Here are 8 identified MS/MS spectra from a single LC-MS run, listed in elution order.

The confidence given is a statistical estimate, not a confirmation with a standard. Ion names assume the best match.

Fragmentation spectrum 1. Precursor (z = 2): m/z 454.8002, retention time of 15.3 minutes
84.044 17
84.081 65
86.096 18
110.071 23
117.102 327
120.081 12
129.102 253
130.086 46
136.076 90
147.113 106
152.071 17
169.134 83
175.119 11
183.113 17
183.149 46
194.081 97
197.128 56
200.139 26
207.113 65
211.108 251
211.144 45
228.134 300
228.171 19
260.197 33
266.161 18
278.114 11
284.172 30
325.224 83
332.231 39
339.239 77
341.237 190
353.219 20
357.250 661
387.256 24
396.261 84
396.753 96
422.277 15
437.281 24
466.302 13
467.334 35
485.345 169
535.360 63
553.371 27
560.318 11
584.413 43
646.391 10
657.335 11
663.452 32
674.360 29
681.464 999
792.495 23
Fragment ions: 147.11 = y1 +K | 260.20 = y2 +L | 357.25 = y3 +P | 485.35 = y4 +K | 584.41 = y5 +V | 681.46 = y6 +P | 341.24 = y6++ | 228.13 = b2 +VQ | 129.10 = y1-H2O | 130.09 = y1-NH3 | 339.24 = y3-H2O | 467.33 = y4-H2O | 792.50 = y7-NH3 | 396.75 = y7-NH3++ | 211.11 = b2-NH3 | 200.14 = a2 | 169.13 = internal PV-CO | 183.15 = internal PL-CO | 197.13 = internal PV | 211.14 = internal PL | 228.17 = internal VK | 325.22 = internal PVK | 422.28 = internal PVKP | 535.36 = internal PVKPL | 84.04 = immonium Q-NH3 | 84.08 = immonium K-NH3 | 86.10 = immonium L/I
ID: VQPVKPLK 0.99
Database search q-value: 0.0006
Protein match: Protein NEOXANTHIN-DEFICIENT 1 (KIW84_010045, A0A9D5BB09)
Position in protein: 245-252
Protein's organism: Pisum sativum

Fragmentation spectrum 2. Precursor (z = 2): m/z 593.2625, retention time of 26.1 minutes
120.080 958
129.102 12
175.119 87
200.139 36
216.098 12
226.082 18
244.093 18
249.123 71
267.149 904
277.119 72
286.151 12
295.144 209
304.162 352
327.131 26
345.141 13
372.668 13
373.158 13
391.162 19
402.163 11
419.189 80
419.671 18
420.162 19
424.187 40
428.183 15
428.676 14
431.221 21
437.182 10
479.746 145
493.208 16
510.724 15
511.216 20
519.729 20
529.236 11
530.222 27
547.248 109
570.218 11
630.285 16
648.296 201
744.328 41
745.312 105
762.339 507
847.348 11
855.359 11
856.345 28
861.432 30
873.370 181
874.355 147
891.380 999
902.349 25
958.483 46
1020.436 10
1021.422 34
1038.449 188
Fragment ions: 175.12 = y1 +R | 304.16 = y2 +E | 419.19 = y3 +D | 547.25 = y4 +Q | 648.30 = y5 +T | 762.34 = y6 +N | 891.38 = y7 +E | 1038.45 = y8 +F | 519.73 = y8++ | 295.14 = b2 +FF | 424.19 = b3 +E | 286.15 = y2-H2O | 402.16 = y3-NH3 | 529.24 = y4-H2O | 530.22 = y4-NH3 | 630.29 = y5-H2O | 744.33 = y6-H2O | 745.31 = y6-NH3 | 372.67 = y6-H2O++ | 373.16 = y6-NH3++ | 873.37 = y7-H2O | 874.36 = y7-NH3 | 1020.44 = y8-H2O | 1021.42 = y8-NH3 | 510.72 = y8-H2O++ | 511.22 = y8-NH3++ | 267.15 = a2 | 216.10 = internal NT | 226.08 = internal EN-H2O | 244.09 = internal EN | 249.12 = internal FE-CO | 277.12 = internal FE | 327.13 = internal ENT-H2O | 345.14 = internal ENT | 391.16 = internal FEN | 120.08 = immonium F
ID: FFENTQDER 0.99
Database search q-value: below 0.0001
Protein match: Uncharacterized protein (KIW84_035357, A0A9D5B5W8)
Position in protein: 126-134
Protein's organism: Pisum sativum

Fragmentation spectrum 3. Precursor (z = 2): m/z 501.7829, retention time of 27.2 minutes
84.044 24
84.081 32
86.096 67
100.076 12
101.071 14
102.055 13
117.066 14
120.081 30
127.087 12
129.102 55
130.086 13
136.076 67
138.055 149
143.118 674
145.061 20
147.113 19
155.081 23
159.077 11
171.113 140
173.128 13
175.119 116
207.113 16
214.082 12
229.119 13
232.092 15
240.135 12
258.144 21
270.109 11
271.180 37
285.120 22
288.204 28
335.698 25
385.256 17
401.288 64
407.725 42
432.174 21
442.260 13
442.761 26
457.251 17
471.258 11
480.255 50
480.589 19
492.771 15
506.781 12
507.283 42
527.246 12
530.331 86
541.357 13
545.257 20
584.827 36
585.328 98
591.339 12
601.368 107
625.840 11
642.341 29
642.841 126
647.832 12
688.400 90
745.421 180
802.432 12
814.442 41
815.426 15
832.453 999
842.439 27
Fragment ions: 175.12 = y1 +R | 288.20 = y2 +I | 401.29 = y3 +I | 530.33 = y4 +E | 601.37 = y5 +A | 688.40 = y6 +S | 745.42 = y7 +G | 832.45 = y8 +S | 171.11 = b2 +AV | 258.14 = b3 +S | 271.18 = y2-NH3 | 335.70 = y6-H2O++ | 814.44 = y8-H2O | 815.43 = y8-NH3 | 407.73 = y8-H2O++ | 240.14 = b3-H2O | 143.12 = a2 | 117.07 = internal SG-CO | 145.06 = internal SG | 159.08 = internal SA | 214.08 = internal SGS-H2O | 232.09 = internal SGS | 84.04 = immonium E-H2O | 86.10 = immonium L/I | 102.06 = immonium E
ID: AVSGSAEIIR 0.99
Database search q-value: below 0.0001
Protein match: Phosphotyrosine protein phosphatase domain-containing protein (KIW84_066150, A0A9D4WF10)
Position in protein: 185-194
Protein's organism: Pisum sativum

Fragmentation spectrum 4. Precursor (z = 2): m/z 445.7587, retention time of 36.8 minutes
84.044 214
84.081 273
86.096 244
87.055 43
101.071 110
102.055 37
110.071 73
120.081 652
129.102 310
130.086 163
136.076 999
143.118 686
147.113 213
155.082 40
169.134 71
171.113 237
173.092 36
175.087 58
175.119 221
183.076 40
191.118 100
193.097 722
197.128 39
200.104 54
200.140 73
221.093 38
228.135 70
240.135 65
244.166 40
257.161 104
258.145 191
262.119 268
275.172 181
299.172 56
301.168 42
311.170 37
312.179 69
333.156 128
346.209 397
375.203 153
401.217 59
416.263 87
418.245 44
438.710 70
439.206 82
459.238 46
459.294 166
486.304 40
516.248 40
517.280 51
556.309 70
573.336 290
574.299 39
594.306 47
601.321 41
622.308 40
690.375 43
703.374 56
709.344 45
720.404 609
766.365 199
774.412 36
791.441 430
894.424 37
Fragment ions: 147.11 = y1 +K | 275.17 = y2 +Q | 346.21 = y3 +A | 459.29 = y4 +I | 573.34 = y5 +N | 720.40 = y6 +F | 791.44 = y7 +A | 171.11 = b2 +VA | 129.10 = y1-H2O | 130.09 = y1-NH3 | 257.16 = y2-H2O | 258.15 = y2-NH3 | 556.31 = y5-NH3 | 703.37 = y6-NH3 | 774.41 = y7-NH3 | 143.12 = a2 | 200.10 = internal AQ | 200.14 = internal NI-CO | 228.14 = internal NI | 262.12 = internal FN | 299.17 = internal NIA | 333.16 = internal AFN | 375.20 = internal FNI | 84.04 = immonium Q-NH3 | 84.08 = immonium K-NH3 | 86.10 = immonium L/I | 87.06 = immonium N | 101.07 = immonium Q | 120.08 = immonium F
ID: VAFNIAQK 0.99
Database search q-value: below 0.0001
Protein match: 3-isopropylmalate dehydrogenase (KIW84_058357, A0A9D5AM99)
Position in protein: 216-223
Protein's organism: Pisum sativum

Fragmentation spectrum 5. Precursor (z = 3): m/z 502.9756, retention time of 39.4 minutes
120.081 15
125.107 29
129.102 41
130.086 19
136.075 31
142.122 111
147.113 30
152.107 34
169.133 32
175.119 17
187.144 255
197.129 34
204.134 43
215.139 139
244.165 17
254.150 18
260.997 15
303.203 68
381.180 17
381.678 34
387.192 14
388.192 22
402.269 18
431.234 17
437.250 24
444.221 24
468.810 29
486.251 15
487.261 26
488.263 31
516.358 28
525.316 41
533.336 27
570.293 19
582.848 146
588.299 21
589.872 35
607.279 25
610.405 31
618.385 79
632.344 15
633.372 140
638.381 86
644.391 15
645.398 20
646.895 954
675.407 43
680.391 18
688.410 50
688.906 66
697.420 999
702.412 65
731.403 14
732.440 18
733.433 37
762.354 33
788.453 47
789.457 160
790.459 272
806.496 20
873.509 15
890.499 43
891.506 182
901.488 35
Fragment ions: 147.11 = y1 +K | 244.17 = y2 +P | 610.41 = y5 +PIR | 468.81 = y8++ +LGR | 533.34 = y9++ +E | 589.87 = y10++ +I | 618.39 = y11++ +G | 646.90 = y12++ +G | 697.42 = y13++ +T | 215.14 = b2 +IT | 129.10 = y1-H2O | 130.09 = y1-NH3 | 806.50 = y7-NH3 | 638.38 = y12-NH3++ | 688.41 = y13-H2O++ | 688.91 = y13-NH3++ | 197.13 = b2-H2O | 254.15 = b3-H2O | 187.14 = a2
ID: ITGGIELGRPIRPK 0.99
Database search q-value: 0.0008
Protein match: Outer envelope protein 80 (KIW84_057916, A0A9D4X4X6)
Position in protein: 465-478
Protein's organism: Pisum sativum

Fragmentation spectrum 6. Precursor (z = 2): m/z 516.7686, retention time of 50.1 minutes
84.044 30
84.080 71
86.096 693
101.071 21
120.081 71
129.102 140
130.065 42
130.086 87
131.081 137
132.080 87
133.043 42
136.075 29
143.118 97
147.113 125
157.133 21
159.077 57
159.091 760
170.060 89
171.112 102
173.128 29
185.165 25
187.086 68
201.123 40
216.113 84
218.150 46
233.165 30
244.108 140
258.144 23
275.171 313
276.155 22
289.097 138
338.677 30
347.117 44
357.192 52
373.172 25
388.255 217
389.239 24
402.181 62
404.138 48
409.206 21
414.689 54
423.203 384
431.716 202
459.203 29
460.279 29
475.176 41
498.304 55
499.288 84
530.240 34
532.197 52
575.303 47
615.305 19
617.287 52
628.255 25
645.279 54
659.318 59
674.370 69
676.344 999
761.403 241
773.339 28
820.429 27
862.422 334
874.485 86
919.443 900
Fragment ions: 147.11 = y1 +K | 218.15 = y2 +A | 275.17 = y3 +G | 388.26 = y4 +I | 676.34 = y6 +C(+57.02)Q | 338.68 = y6++ | 862.42 = y7 +W | 431.72 = y7++ | 919.44 = y8 +G | 171.11 = b2 +LG | 357.19 = b3 +W | 645.28 = b5 +C(+57.02)Q | 129.10 = y1-H2O | 130.09 = y1-NH3 | 201.12 = y2-NH3 | 258.14 = y3-NH3 | 499.29 = y5-NH3 | 659.32 = y6-NH3 | 423.20 = y7-NH3++ | 628.26 = b5-NH3 | 143.12 = a2 | 617.29 = a5 | 216.11 = internal GW-CO | 244.11 = internal GW | 289.10 = internal C(+57.02)Q | 347.12 = internal WC(+57.02) | 402.18 = internal C(+57.02)QI | 404.14 = internal GWC(+57.02) | 459.20 = internal C(+57.02)QIG | 475.18 = internal WC(+57.02)Q | 532.20 = internal GWC(+57.02)Q | 84.04 = immonium Q-NH3 | 84.08 = immonium K-NH3 | 86.10 = immonium L/I | 101.07 = immonium Q | 133.04 = immonium C(cam) | 159.09 = immonium W
ID: LGWC(+57.02)QIGAK 0.99
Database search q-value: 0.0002
Protein match: Protein NLRC3 (KIW84_023345, A0A9D4YDX6)
Position in protein: 490-498
Protein's organism: Pisum sativum
Apparently also in the isolation window: SALSVDALEK (2+), giving 159.08 = b2 | 276.16 = y2 | 389.24 = y3 | 460.28 = y4 | 575.30 = y5 | 674.37 = y6 | 761.40 = y7 | 874.49 = y8

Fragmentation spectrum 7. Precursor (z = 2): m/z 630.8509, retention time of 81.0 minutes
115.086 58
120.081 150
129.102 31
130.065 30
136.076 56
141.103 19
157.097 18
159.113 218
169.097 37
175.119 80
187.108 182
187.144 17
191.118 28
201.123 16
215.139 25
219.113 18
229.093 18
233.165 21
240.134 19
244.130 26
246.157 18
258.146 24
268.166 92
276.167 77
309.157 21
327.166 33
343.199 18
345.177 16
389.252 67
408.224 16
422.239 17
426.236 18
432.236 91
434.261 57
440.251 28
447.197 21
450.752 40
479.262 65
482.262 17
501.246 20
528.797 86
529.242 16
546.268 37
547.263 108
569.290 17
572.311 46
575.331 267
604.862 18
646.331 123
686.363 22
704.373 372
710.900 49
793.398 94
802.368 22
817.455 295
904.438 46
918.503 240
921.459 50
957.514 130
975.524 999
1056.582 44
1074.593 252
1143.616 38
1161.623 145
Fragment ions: 175.12 = y1 +R | 276.17 = y2 +T | 389.25 = y3 +I | 575.33 = y4 +W | 704.37 = y5 +E | 817.46 = y6 +L | 918.50 = y7 +T | 975.52 = y8 +G | 1074.59 = y9 +V | 1161.62 = y10 +S | 187.11 = b2 +VS | 343.20 = b4 +VG | 450.75 = y7-H2O++ | 957.51 = y8-H2O | 479.26 = y8-H2O++ | 1056.58 = y9-H2O | 528.80 = y9-H2O++ | 1143.62 = y10-H2O | 572.31 = y10-H2O++ | 169.10 = b2-H2O | 268.17 = b3-H2O | 426.24 = b5-H2O | 159.11 = a2 | 129.10 = internal VG-CO | 157.10 = internal VG | 187.14 = internal TL-CO | 215.14 = internal TL | 240.13 = internal VGT-H2O | 244.13 = internal SVG | 258.15 = internal VGT | 345.18 = internal SVGT
ID: VSVGTLEWITR 0.99
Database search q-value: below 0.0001
Protein match: Polyamine N-acetyltransferase 1 (KIW84_072501, A0A9D4VMG0)
Position in protein: 679-689
Protein's organism: Pisum sativum
Apparently also in the isolation window: FANNVYGGM(+15.99)QFVDWAR (3+), giving 219.11 = b2 | 246.16 = y2 | 432.24 = y3 | 447.20 = b4 | 546.27 = b5 | 547.26 = y4 | 646.33 = y5 | 793.40 = y6 | 921.46 = y7

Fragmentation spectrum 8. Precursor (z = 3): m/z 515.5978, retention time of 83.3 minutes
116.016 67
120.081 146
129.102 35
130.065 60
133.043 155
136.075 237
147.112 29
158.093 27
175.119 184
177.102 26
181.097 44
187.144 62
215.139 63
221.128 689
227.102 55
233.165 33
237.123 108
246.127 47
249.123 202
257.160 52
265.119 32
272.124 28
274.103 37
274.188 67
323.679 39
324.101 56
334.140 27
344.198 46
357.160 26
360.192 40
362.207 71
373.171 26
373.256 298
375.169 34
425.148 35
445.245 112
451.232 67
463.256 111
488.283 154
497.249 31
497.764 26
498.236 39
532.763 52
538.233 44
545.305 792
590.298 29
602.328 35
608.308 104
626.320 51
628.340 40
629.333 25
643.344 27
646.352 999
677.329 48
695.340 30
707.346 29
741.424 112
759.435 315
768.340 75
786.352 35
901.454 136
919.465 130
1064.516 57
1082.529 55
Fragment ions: 175.12 = y1 +R | 274.19 = y2 +V | 373.26 = y3 +V | 488.28 = y4 +D | 545.31 = y5 +G | 646.35 = y6 +T | 323.68 = y6++ | 759.44 = y7 +L | 919.47 = y8 +C(+57.02) | 1082.53 = y9 +Y | 249.12 = b2 +TF | 362.21 = b3 +L | 463.26 = b4 +T | 626.32 = b5 +Y | 786.35 = b6 +C(+57.02) | 158.09 = y1-NH3 | 257.16 = y2-NH3 | 628.34 = y6-H2O | 741.42 = y7-H2O | 901.45 = y8-H2O | 451.23 = y8-H2O++ | 1064.52 = y9-H2O | 532.76 = y9-H2O++ | 344.20 = b3-H2O | 445.25 = b4-H2O | 608.31 = b5-H2O | 768.34 = b6-H2O | 221.13 = a2 | 187.14 = internal LT-CO | 215.14 = internal LT | 237.12 = internal TY-CO | 265.12 = internal TY | 272.12 = internal GDV | 274.10 = internal TGD | 324.10 = internal YC(+57.02) | 357.16 = internal C(+57.02)LT-H2O | 373.17 = internal TGDV | 375.17 = internal C(+57.02)LT | 425.15 = internal TYC(+57.02) | 538.23 = internal LTYC(+57.02) | 120.08 = immonium F | 133.04 = immonium C(cam) | 136.08 = immonium Y
ID: TFLTYC(+57.02)LTGDVVR 0.99
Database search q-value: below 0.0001

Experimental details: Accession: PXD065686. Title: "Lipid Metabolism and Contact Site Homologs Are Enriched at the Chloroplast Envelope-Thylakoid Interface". organism=Lathyrus oleraceus. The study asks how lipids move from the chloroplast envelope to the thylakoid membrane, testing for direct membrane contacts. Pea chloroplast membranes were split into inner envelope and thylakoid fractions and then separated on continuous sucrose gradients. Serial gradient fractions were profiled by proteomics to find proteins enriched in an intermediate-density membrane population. Conditions of this sample: material: chloroplast membrane fraction; extract: sucrose gradient membrane fraction, in-gel tryptic digest. Proteins were digested with trypsin. The mass spectrometer was Orbitrap Eclipse.